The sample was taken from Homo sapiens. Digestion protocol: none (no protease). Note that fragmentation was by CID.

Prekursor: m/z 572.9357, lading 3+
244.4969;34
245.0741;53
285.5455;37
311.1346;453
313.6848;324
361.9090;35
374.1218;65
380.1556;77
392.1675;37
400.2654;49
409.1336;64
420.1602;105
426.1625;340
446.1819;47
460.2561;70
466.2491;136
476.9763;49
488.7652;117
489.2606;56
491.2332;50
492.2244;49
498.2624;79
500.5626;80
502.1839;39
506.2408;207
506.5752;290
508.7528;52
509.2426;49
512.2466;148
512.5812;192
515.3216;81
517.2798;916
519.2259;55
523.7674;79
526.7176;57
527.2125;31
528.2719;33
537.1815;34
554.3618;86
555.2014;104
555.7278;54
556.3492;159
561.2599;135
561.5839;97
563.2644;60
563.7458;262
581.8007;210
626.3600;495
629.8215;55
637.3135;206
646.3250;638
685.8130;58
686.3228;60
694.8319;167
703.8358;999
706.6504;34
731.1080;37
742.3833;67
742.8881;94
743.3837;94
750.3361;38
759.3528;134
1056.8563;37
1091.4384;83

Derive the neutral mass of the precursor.
1715.785 Da, i.e. (m/z − 1.00728) × 3.

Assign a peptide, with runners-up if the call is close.
[Gln->pyro-Glu]-QAQDEEGGGHVPERPK, almost certain

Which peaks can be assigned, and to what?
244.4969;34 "n/a"
245.0741;53 "int DE"
285.5455;37 "n/a"
311.1346;453 "b3+"
313.6848;324 "y5++"
361.9090;35 "n/a"
374.1218;65 "int DEE"
380.1556;77 "n/a"
392.1675;37 "n/a"
400.2654;49 "y3+"
409.1336;64 "b4-NH3+"
420.1602;105 "n/a"
426.1625;340 "b4+"
446.1819;47 "n/a"
460.2561;70 "y8++"
466.2491;136 "n/a"
476.9763;49 "n/a"
488.7652;117 "y9++"
489.2606;56 "n/a"
491.2332;50 "n/a"
492.2244;49 "n/a"
498.2624;79 "n/a"
500.5626;80 "n/a"
502.1839;39 "n/a"
506.2408;207 "n/a"
506.5752;290 "n/a"
508.7528;52 "n/a"
509.2426;49 "n/a"
512.2466;148 "y14+++"
512.5812;192 "y14+++ iso1"
515.3216;81 "n/a"
517.2798;916 "y10++"
519.2259;55 "n/a"
523.7674;79 "n/a"
526.7176;57 "n/a"
527.2125;31 "a5+"
528.2719;33 "n/a"
537.1815;34 "n/a"
554.3618;86 "n/a"
555.2014;104 "b5+"
555.7278;54 "n/a"
556.3492;159 "n/a"
561.2599;135 "n/a"
561.5839;97 "n/a"
563.2644;60 "n/a"
563.7458;262 "n/a"
581.8007;210 "y11++"
626.3600;495 "y5+"
629.8215;55 "n/a"
637.3135;206 "y12-H2O++"
646.3250;638 "y12++"
685.8130;58 "n/a"
686.3228;60 "n/a"
694.8319;167 "y13-H2O++"
703.8358;999 "y13++"
706.6504;34 "n/a"
731.1080;37 "n/a"
742.3833;67 "n/a"
742.8881;94 "n/a"
743.3837;94 "n/a"
750.3361;38 "n/a"
759.3528;134 "y14-NH3++"
1056.8563;37 "n/a"
1091.4384;83 "b11+"